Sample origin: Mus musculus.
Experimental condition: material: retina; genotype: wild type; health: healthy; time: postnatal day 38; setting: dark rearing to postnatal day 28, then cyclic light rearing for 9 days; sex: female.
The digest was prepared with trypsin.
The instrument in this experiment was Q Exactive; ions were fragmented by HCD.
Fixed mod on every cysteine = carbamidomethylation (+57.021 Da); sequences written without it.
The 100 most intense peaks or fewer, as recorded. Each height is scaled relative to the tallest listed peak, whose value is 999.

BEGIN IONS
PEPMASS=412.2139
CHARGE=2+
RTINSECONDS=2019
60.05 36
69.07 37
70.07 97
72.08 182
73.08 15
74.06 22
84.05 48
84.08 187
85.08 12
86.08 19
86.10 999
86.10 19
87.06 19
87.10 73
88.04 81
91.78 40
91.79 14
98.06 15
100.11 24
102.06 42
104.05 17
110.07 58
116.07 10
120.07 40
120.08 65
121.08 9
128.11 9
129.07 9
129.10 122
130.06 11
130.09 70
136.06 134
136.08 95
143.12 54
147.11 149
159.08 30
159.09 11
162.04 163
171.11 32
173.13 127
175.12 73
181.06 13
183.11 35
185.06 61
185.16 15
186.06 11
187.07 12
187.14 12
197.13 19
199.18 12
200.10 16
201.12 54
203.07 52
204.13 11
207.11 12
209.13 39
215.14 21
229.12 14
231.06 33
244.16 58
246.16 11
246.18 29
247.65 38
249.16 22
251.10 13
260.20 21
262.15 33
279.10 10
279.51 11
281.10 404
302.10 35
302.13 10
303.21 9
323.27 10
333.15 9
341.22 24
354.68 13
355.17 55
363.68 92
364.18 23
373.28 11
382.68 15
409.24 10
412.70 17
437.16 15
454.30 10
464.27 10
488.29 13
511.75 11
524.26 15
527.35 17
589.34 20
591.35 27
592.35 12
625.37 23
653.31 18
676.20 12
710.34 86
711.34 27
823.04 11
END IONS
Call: IGEDYVK
Reliability: confident
Formula: C37H58N8O13
Calculated monoisotopic mass: 822.4123 Da
Matched intensity: 47%
Cleavages seen: 5 of 6
From protein: Glycogen phosphorylase, liver form (Pygl, Q9ET01)
Residues: 508-514
Protein's organism: Mus musculus
Neutral mass: 822.413 Da
Interpreted peaks: 72.08 is Imm-V | 73.08 is Imm-V iso1 | 84.05 is Imm-E-H2O | 84.08 is Imm-K-NH3 | 85.08 is Imm-K-NH3 iso1 | 86.10 is Imm-L/I | 87.10 is Imm-L/I iso1 | 88.04 is Imm-D | 102.06 is Imm-E | 129.10 is y1-H2O | 130.09 is y1-NH3 | 136.08 is Imm-Y | 143.12 is a2 | 147.11 is y1 | 171.11 is b2 | 246.18 is y2 | 302.10 is GED internal | 409.24 is y3 | 653.31 is y5 | 710.34 is y6 | 711.34 is y6 iso1